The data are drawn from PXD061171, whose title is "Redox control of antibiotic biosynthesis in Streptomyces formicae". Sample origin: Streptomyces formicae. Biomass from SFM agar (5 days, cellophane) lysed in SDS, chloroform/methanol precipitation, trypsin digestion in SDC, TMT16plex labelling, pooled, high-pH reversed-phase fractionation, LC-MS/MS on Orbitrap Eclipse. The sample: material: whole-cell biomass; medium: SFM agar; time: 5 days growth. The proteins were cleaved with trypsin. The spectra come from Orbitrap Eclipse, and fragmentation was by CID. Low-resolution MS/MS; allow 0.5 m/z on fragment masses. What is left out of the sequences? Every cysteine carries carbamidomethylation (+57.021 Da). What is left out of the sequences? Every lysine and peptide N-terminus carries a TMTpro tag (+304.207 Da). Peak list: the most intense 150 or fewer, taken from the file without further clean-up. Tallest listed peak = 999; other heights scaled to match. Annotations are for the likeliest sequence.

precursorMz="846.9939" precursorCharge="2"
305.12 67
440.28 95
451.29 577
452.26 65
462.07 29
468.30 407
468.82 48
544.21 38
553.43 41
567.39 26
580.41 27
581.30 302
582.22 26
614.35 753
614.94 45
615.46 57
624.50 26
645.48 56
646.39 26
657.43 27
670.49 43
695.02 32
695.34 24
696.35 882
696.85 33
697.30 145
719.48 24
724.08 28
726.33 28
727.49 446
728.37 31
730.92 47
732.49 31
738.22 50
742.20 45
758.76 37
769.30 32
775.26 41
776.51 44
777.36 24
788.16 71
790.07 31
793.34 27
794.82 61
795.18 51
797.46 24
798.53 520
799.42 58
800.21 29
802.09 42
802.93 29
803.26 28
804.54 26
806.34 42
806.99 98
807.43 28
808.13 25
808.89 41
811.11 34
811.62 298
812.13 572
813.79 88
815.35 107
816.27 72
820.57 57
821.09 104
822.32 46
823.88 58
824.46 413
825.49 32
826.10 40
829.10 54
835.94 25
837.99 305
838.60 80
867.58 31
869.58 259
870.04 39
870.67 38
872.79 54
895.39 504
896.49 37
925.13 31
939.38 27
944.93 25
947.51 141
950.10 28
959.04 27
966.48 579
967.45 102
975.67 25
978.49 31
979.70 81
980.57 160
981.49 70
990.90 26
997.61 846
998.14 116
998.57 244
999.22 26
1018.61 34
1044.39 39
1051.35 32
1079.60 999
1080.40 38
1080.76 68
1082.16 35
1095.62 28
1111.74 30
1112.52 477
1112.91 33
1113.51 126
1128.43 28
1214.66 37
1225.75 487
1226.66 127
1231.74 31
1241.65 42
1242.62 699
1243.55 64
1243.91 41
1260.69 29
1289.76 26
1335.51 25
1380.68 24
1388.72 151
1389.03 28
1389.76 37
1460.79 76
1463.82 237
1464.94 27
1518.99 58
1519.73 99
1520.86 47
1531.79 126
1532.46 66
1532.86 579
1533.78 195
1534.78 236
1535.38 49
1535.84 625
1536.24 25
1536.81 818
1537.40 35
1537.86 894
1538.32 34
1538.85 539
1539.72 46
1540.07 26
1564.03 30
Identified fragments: 1079.60: b(7), 696.35: b(3), 997.61: y(6), 614.35: y(2), 1242.62: b(8), 966.48: b(6), 451.29: y(1), 798.53: y(4), 895.39: b(5), 1225.75: y(8), 1112.52: y(7), 727.49: y(3), 824.46: b(4), 468.30: b(1), 837.99: parent-H2O++, 581.30: b(2), 869.58: y(5), 980.57: y(6)-NH3, 1226.66: y(8) isotope, 967.45: b(6) isotope, 440.28: a(1), 981.49: y(6)-NH3 isotope, 452.26: y(1) isotope, 1243.55: b(8) isotope, 799.42: y(4) isotope, 806.34: b(4)-H2O, 553.43: a(2), 896.49: b(5) isotope, 825.49: b(4) isotope, 728.37: y(3) isotope, 1095.62: y(7)-NH3, 582.22: b(2) isotope
Shortlist:
1. YIDQAALYK - very high
PTMs: only the fixed ones
Molecular formula: C67[13C]14H127N13[15N]4O21
Theoretical neutral mass: 1691.9744 Da
Error: -0.7 ppm
Explained intensity: 51%
Backbone bonds with an ion: 8 of 8
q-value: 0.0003
Protein: beta-N-acetylhexosaminidase (KY5_2925c, A0A291Q8Z3)
Protein positions: 202-210
Neutral mass: 1691.973 Da
Residues whose order the peaks leave open: none